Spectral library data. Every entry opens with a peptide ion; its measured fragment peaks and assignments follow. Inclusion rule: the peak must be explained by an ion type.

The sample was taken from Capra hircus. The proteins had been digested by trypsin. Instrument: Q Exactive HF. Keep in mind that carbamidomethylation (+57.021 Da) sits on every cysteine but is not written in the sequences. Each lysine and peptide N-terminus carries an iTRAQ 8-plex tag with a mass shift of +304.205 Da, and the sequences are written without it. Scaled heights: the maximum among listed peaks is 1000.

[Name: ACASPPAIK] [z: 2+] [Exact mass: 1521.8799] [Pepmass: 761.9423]
| m/z | INTENSITY | annotation |
| ----- | ----- | ----- |
| 169.097 | 293 | internal PA |
| 266.148 | 318 | internal PPA |
| 305.208 | 234 | whole tag |
| 376.246 | 1000 | b1 |
| 379.233 | 323 | internal PPAI |
| 451.313 | 889 | y1 |
| 508.276 | 366 | a2 |
| 536.278 | 723 | b2 |
| 564.396 | 247 | y2 |
| 579.326 | 229 | a3 |
| 607.309 | 560 | b3 |
| 666.349 | 240 | a4 |
| 676.332 | 589 | b4-H2O |
| 694.346 | 760 | b4 |
| 732.482 | 290 | y4 |
| 829.544 | 997 | y5 |
| 1147.652 | 361 | y8 |
Reliability: very high

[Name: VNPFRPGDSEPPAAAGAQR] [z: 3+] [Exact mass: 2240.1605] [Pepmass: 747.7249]
| m/z | INTENSITY | annotation |
| ----- | ----- | ----- |
| 101.070 | 130 | immonium Q |
| 112.087 | 170 | immonium R-NH3 |
| 158.093 | 90 | y1-NH3 |
| 175.119 | 492 | y1 |
| 214.119 | 87 | internal AAA |
| 266.151 | 125 | internal PPA |
| 270.109 | 97 | internal PGD |
| 286.149 | 125 | y2-NH3 |
| 337.187 | 132 | internal PPAA |
| 371.203 | 123 | y8^2 |
| 404.276 | 414 | b1 |
| 419.730 | 173 | y9^2 |
| 431.236 | 90 | y4 |
| 502.274 | 119 | y5 |
| 518.319 | 435 | b2 |
| 573.309 | 158 | y6 |
| 594.323 | 197 | b8^2 |
| 644.346 | 167 | y7 |
| 670.332 | 93 | internal PFRPGD |
| 702.361 | 194 | b10^2 |
| 702.865 | 232 | b10^2 13C |
| 741.401 | 407 | y8 |
| 750.892 | 118 | b11^2 |
| 751.390 | 135 | b11^2 13C |
| 821.428 | 234 | y9-NH3 |
| 838.453 | 1000 | y9 |
| 862.420 | 136 | y17^2 |
| 862.926 | 256 | y17^2 13C |
| 919.454 | 168 | y18^2 |
| 919.951 | 331 | y18^2 13C |
| 1054.525 | 473 | y11 |
| 1323.633 | 319 | y14 |
| 1324.625 | 328 | y14 13C |
Reliability: very high

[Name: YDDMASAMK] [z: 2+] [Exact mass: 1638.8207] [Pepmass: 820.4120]
| m/z | INTENSITY | annotation |
| ----- | ----- | ----- |
| 104.053 | 208 | immonium M |
| 136.076 | 65 | immonium Y |
| 305.209 | 176 | whole tag |
| 440.278 | 189 | a1 |
| 451.315 | 372 | y1 |
| 468.272 | 390 | b1 |
| 582.360 | 147 | y2 |
| 583.299 | 504 | b2 |
| 653.395 | 80 | y3 |
| 698.327 | 1000 | b3 |
| 740.425 | 131 | y4 |
| 801.374 | 104 | a4 |
| 811.471 | 75 | y5 |
| 829.367 | 393 | b4 |
| 872.410 | 84 | a5 |
| 900.405 | 303 | b5 |
| 942.508 | 70 | y6 |
| 959.445 | 53 | a6 |
| 969.426 | 248 | b6-H2O |
| 987.435 | 198 | b6 |
| 1030.479 | 50 | a7 |
| 1040.461 | 174 | b7-H2O |
| 1057.534 | 60 | y7 |
| 1058.474 | 167 | b7 |
| 1172.556 | 73 | y8 |
| 1189.506 | 60 | b8 |
Reliability: very high

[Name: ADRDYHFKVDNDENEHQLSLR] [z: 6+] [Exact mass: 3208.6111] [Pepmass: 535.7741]
| m/z | INTENSITY | annotation |
| ----- | ----- | ----- |
| 102.055 | 109 | immonium E |
| 110.071 | 1000 | immonium H |
| 112.087 | 28 | immonium R-NH3 |
| 136.076 | 44 | immonium Y |
| 158.092 | 32 | y1-NH3 |
| 175.119 | 167 | y1 |
| 230.077 | 42 | internal DN |
| 266.125 | 33 | internal HQ |
| 271.176 | 28 | y2-NH3 |
| 288.203 | 33 | y2 |
| 301.129 | 25 | internal YH |
| 354.846 | 65 | b6^3 |
| 375.235 | 120 | y3 |
| 377.219 | 42 | y6^2 |
| 381.704 | 532 | b4^2 |
| 463.235 | 248 | b5^2 |
| 488.320 | 176 | y4 |
| 491.273 | 52 | b2 |
| 531.765 | 357 | b6^2 |
| 547.965 | 57 | b8^3 |
| 554.774 | 25 | y9-NH3^2 |
| 599.349 | 59 | y5-NH3 |
| 605.299 | 29 | b7^2 |
| 616.378 | 186 | y5 |
| 619.332 | 39 | b10^3 |
| 745.375 | 32 | b4-NH3 |
| 753.437 | 94 | y6 |
| 882.483 | 34 | y7 |
| 925.467 | 50 | b5 |
| 996.516 | 27 | y8 |
Reliability: very high

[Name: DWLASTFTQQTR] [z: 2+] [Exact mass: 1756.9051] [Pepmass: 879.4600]
| m/z | INTENSITY | annotation |
| ----- | ----- | ----- |
| 101.071 | 61 | immonium Q |
| 158.093 | 83 | y1-NH3 |
| 175.118 | 249 | y1 |
| 257.126 | 95 | internal QQ |
| 305.210 | 61 | whole tag |
| 420.236 | 1000 | b1 |
| 532.286 | 59 | y4 |
| 578.318 | 151 | a2 |
| 606.312 | 255 | b2 |
| 633.324 | 46 | y5 |
| 691.394 | 54 | a3 |
| 719.401 | 139 | b3 |
| 780.402 | 94 | y6 |
| 790.439 | 95 | b4 |
| 859.459 | 42 | b5-H2O |
| 877.460 | 56 | b5 |
| 960.518 | 62 | b6-H2O |
| 968.483 | 192 | y8 |
| 1039.519 | 356 | y9 |
| 1152.601 | 225 | y10 |
| 1338.675 | 457 | y11 |
Reliability: very high

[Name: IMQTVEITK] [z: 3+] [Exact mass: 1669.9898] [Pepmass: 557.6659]
| m/z | INTENSITY | annotation |
| ----- | ----- | ----- |
| 101.071 | 164 | immonium Q |
| 102.055 | 150 | immonium E |
| 104.053 | 226 | immonium M |
| 173.129 | 108 | internal TV-CO |
| 187.145 | 43 | internal IT-CO |
| 201.124 | 86 | internal TV |
| 215.139 | 128 | internal IT |
| 229.117 | 63 | internal VE |
| 260.106 | 71 | internal MQ |
| 305.209 | 239 | whole tag |
| 390.298 | 85 | a1 |
| 418.293 | 1000 | b1 |
| 451.314 | 425 | y1 |
| 521.335 | 63 | a2 |
| 549.333 | 458 | b2 |
| 552.361 | 472 | y2 |
| 665.446 | 127 | y3 |
| 677.391 | 339 | b3 |
| 760.429 | 343 | b4-H2O |
| 776.481 | 47 | y4-H2O |
| 778.440 | 208 | b4 |
| 794.488 | 141 | y4 |
| 877.503 | 67 | b5 |
| 1006.549 | 121 | b6 |
Reliability: very high